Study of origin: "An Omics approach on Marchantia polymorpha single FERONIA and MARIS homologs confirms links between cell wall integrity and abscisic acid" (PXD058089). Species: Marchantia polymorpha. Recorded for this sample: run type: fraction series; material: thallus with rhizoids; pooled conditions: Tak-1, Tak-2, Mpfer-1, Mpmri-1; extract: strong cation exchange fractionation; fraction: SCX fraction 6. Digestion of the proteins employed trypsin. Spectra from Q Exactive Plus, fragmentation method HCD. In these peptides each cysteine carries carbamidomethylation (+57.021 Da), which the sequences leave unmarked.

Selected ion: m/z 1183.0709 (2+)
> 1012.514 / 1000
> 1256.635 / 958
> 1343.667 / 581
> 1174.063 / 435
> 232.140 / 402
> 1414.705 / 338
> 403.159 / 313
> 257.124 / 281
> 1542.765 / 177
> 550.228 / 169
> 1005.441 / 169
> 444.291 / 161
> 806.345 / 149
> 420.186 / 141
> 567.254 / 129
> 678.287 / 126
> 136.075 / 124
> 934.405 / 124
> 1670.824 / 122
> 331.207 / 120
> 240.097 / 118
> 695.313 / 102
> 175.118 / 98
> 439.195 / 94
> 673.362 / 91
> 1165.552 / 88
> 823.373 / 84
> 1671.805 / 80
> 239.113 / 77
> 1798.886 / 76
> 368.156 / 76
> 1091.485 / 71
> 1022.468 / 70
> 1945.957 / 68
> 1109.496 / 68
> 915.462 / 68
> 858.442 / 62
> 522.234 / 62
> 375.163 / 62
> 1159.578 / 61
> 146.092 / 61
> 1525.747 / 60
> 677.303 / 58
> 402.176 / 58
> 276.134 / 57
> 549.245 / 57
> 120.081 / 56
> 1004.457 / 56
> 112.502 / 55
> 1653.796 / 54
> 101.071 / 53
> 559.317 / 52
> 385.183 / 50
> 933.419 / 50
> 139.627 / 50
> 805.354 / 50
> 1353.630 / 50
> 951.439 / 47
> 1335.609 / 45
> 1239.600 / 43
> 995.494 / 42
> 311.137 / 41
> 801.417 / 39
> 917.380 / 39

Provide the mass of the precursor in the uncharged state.
2364.127 Da, which is the difference m/z − 1.00728 multiplied by 2.

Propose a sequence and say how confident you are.
1) QQYFQQQASPFPGGQNDLVGR, 99%

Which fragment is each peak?
1012.51 (y10); 1256.64 (y12); 1343.67 (y13); 1174.06 (prec-H2O^2); 232.14 (y2); 1414.71 (y14); 403.16 (b3-NH3); 257.12 (b2); 1542.77 (y15); 550.23 (b4-NH3); 1005.44 (b8-NH3); 444.29 (y4); 806.35 (b6-NH3); 420.19 (b3); 567.25 (b4); 678.29 (b5-NH3); 136.08 (imm(Y)); 934.41 (b7-NH3); 1670.82 (y16); 331.21 (y3); 240.10 (b2-NH3); 695.31 (b5); 175.12 (y1); 439.20 (int QYF); 673.36 (y6); 823.37 (b6); 239.11 (b2-H2O); 1798.89 (y17); 1091.49 (b9-H2O); 1022.47 (b8); 1945.96 (y18); 1109.50 (b9); 915.46 (y9); 858.44 (y8); 1159.58 (y11); 1525.75 (y15-NH3); 677.30 (b5-H2O); 402.18 (b3-H2O); 276.13 (int FQ); 549.25 (b4-H2O); 120.08 (imm(F)); 1004.46 (b8-H2O); 1653.80 (y16-NH3); 101.07 (a1); 559.32 (y5); 385.18 (int QQQ); 933.42 (b7-H2O); 805.35 (b6-H2O); 1353.63 (b11); 951.44 (b7); 1335.61 (b11-H2O); 1239.60 (y12-NH3); 995.49 (y10-NH3); 311.14 (int YF); 801.42 (y7)

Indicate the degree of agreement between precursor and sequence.
m/z calculated: 1183.0696. Resulting error: +1.1 ppm.

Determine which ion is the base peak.
m/z 1012.514 is y10: the last 10 residues (PGGQNDLVGR), charge 1+.

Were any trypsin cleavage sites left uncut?
Missed cleavages: none.